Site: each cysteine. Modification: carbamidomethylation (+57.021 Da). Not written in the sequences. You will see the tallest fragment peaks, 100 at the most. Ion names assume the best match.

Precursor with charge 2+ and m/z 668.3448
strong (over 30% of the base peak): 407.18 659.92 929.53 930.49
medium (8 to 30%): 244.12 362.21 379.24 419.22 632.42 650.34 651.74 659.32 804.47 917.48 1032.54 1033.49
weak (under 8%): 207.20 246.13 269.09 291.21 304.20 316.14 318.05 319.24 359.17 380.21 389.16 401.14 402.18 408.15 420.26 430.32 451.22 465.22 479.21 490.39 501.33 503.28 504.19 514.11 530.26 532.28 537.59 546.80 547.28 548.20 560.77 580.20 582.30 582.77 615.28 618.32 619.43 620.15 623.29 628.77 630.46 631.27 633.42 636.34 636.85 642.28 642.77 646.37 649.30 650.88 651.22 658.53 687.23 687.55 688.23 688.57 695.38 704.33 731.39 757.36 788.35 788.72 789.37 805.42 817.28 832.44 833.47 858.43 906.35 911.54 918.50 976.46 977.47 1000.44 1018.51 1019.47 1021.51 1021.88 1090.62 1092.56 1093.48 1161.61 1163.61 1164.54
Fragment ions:
m/z 503.28: y4
m/z 632.42: y5 +E
m/z 731.39: y6 +V
m/z 832.44: y7 +T
m/z 929.53: y8 +P
m/z 1092.56: y9 +Y
m/z 1163.61: y10 +A
m/z 244.12: b3 +TAA
m/z 407.18: b4 +Y
m/z 504.19: b5 +P
m/z 704.33: b7 +TV
m/z 1161.61: b11
m/z 615.28: y5-NH3
m/z 911.54: y8-H2O
m/z 389.16: b4-H2O
m/z 379.24: a4
m/z 659.32: precursor-H2O^2
m/z 408.15: b4+i
m/z 633.42: y5+i
m/z 930.49: y8+i
m/z 1093.48: y9+i
m/z 1164.54: y10+i
Hits:
1) TAAYPTVETVQR - confident
Chemical formula: C58H94N16O20
Calculated monoisotopic mass: 1334.6830 Da
Mass error: -6.0 ppm
Share of listed intensity explained: 43%
Cleavages seen: 8 of 11
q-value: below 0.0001
Species: Prymnesium parvum

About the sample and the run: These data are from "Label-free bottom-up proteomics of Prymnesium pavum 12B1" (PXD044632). Sample organism: Prymnesium parvum. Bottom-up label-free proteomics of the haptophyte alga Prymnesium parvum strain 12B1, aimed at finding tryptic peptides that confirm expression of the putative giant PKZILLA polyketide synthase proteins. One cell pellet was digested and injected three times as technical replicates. Recorded for this sample: strain: 12B1; material: lyophilized cell pellet; extract: tryptic peptides (urea/SDS lysate). Digestion protease: trypsin. These are CID spectra acquired on Orbitrap Fusion. Expect fragment mass errors of up to 0.5 m/z.